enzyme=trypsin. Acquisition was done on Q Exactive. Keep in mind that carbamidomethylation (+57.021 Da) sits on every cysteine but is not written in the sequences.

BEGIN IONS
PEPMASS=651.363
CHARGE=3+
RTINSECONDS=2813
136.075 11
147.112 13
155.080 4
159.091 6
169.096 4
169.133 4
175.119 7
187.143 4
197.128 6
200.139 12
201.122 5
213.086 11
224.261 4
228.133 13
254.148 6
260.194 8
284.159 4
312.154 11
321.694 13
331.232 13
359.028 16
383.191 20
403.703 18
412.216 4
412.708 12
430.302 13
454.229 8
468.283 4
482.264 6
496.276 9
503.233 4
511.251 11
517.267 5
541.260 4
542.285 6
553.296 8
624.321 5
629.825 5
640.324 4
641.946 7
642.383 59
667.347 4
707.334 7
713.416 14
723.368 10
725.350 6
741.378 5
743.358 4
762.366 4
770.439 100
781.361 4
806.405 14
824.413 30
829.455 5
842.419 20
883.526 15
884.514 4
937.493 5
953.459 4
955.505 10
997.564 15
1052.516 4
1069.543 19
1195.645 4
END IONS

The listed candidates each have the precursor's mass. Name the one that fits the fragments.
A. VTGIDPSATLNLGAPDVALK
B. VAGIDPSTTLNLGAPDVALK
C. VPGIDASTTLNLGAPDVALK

C, i.e. VPGIDASTTLNLGAPDVALK.

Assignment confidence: 0.99
Fragment annotation: {"y1": 147.11, "int(PG)": 155.08, "int(AP)": 169.10, "a2": 169.13, "b2": 197.13, "int(LN-CO)": 200.14, "int(PD)": 213.09, "int(LN)": 228.13, "b3": 254.15, "y2": 260.19, "int(PDV)": 312.15, "y6 2+": 321.69, "y3": 331.23, "int(PGID)": 383.19, "y4": 430.30, "int(PGIDA)": 454.23, "b5": 482.26, "int(PDVAL)": 496.28, "int(PGIDAS)": 541.26, "b6": 553.30, "b7": 640.32, "y6": 642.38, "y7": 713.42, "b8-H2O": 723.37, "b8": 741.38, "y8": 770.44, "b9-H2O": 824.41, "b9": 842.42, "y9": 883.53, "b10-H2O": 937.49, "b10": 955.51, "y10": 997.56, "b11-NH3": 1052.52, "b11": 1069.54}